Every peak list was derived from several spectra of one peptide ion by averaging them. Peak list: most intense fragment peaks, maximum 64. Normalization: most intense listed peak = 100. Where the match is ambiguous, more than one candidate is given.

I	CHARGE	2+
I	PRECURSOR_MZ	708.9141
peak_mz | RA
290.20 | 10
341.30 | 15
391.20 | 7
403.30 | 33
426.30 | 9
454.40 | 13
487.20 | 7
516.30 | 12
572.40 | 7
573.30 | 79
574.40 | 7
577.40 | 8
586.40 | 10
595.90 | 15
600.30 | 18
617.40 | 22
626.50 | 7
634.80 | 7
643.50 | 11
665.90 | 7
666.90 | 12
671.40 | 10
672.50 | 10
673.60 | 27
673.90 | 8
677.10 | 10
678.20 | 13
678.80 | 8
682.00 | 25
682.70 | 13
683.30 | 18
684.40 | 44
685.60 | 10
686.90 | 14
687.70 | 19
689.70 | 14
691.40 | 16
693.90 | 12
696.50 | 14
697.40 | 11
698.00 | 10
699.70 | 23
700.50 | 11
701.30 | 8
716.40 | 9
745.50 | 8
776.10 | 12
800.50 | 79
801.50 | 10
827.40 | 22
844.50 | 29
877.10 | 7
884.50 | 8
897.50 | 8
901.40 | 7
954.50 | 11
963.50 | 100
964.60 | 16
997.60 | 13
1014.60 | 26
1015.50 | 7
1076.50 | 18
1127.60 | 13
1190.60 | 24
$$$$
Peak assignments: {"290.20": "y2", "341.30": "b3", "403.30": "y3", "426.30": "a4", "454.40": "b4", "516.30": "y4", "573.30": "y5", "574.40": "y5+i", "595.90": "y10(2+)", "600.30": "b5-NH3", "617.40": "b5", "684.40": "y6-NH3", "685.60": "y6-NH3+i", "716.40": "b6", "800.50": "y7", "801.50": "y7+i", "827.40": "b7-NH3", "844.50": "b7", "884.50": "b8-NH3", "901.40": "b8", "963.50": "y8", "964.60": "y8+i", "997.60": "b9-NH3", "1014.60": "b9", "1015.50": "b9+i", "1076.50": "y9", "1127.60": "b10", "1190.60": "y10"}
Peptide: LLNLYVQGIIDR
How sure: 99%
PTMs: none
Bonds covered: 9 of 11
Protein match: Paired amphipathic helix protein pst2 (pst2, O13919)
Position in protein: 280-291
Organism: Schizosaccharomyces pombe

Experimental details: The sample analysed here came from Schizosaccharomyces pombe. Fragmented by CID. Expect fragment mass errors of up to 0.5 m/z.